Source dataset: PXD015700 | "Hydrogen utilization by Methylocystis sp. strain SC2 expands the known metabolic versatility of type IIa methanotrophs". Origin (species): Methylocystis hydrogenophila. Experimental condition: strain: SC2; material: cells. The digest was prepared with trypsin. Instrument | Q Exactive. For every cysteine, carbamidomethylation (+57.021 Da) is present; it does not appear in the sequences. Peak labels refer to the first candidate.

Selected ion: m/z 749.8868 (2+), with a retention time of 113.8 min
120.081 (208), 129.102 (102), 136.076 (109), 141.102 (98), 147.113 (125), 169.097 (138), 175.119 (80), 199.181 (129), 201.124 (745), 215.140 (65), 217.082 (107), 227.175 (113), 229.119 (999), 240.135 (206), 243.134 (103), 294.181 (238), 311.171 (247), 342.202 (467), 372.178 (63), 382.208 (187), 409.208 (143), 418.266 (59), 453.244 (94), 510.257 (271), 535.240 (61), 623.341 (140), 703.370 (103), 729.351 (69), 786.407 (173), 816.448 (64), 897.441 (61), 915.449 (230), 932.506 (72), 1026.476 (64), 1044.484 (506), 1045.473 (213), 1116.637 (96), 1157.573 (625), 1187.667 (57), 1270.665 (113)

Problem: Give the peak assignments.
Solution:
147.113	y1
294.181	y2
409.208	y3
510.257	y4
623.341	y5
786.407	y6
915.449	y7
1044.484	y8
1157.573	y9
1270.665	y10
229.119	b2
342.202	b3
129.102	y1-H2O
897.441	y7-H2O
1026.476	y8-H2O
201.124	a2
199.181	internal LI-CO
215.140	internal LT
217.082	internal TD
227.175	internal LI
243.134	internal LE
372.178	internal LEE
535.240	internal LEEY
120.081	immonium F
136.076	immonium Y

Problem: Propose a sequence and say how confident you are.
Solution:
1. DLILEEYLTDFK: almost certain

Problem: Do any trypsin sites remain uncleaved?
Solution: Zero missed sites.

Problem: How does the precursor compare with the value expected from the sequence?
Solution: Calculated m/z: 749.8874; error: -0.8 ppm.

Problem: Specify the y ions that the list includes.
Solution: y1, y2, y3, y4, y5, y6, y7, y8, y9 and y10.

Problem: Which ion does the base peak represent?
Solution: The ion b2 accounts for m/z 229.119: the first 2 residues (DL), charge 1+.